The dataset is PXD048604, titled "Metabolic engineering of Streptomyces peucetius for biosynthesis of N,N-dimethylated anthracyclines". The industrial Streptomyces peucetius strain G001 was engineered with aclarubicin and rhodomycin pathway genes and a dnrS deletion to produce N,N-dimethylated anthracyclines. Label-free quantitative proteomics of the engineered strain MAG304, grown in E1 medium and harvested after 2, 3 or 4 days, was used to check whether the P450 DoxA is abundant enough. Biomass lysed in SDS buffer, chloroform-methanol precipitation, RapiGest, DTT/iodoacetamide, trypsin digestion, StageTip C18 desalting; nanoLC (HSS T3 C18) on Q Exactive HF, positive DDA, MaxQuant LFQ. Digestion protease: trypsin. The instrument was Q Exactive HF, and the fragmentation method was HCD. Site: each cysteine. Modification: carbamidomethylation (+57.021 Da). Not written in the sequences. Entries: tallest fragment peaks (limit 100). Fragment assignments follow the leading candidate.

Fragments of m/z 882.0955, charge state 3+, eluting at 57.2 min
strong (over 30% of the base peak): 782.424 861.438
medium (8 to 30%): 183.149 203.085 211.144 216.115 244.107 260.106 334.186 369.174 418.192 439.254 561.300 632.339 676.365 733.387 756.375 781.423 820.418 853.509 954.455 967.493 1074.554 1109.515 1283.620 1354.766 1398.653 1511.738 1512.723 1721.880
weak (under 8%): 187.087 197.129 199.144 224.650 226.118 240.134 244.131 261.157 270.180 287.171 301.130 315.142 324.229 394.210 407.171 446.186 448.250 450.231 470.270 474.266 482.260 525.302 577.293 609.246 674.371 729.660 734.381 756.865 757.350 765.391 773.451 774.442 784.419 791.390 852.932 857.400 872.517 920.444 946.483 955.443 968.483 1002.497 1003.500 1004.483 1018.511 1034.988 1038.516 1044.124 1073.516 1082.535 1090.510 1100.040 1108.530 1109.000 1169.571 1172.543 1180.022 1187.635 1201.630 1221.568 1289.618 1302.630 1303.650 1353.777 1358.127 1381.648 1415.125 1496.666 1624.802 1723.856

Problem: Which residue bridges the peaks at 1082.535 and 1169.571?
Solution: Here the gap is 87.036, a match for serine (S) with its residue mass of 87.032.

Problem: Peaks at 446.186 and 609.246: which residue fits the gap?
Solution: It works out to 163.060, which fits tyrosine (Y) (residue mass 163.063).

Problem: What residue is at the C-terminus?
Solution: The residue is arginine (R).

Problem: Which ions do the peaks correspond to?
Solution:
- 203.09: b2
- 216.12: y4-17^2
- 260.11: b3
- 315.14: internal-AGW
- 324.23: internal-LPI
- 407.17: internal-GWY
- 418.19: a4
- 439.25: internal-PIID
- 446.19: b4
- 448.25: y4
- 577.29: y5
- 609.25: b5
- 676.37: y6
- 756.38: y13^2
- 791.39: y7
- 852.93: y15-17^2
- 861.44: y15^2
- 946.48: y17^2
- 954.46: y8
- 1018.51: y19^2
- 1082.54: y9
- 1090.51: b20-17^2
- 1100.04: y20^2
- 1169.57: y10
- 1283.62: y11
- 1381.65: y12-17
- 1398.65: y12
- 1511.74: y13
- 1624.80: y14
- 1721.88: y15

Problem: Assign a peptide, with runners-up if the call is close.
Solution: MAGWYGSGLPIIDNSKYDVETTAR
Certainty: 0.99

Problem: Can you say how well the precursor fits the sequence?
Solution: The theoretical value, m/z 882.0952, yields a relative error of +0.3 ppm.

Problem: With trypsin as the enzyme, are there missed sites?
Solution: The peptide has 1, after K16.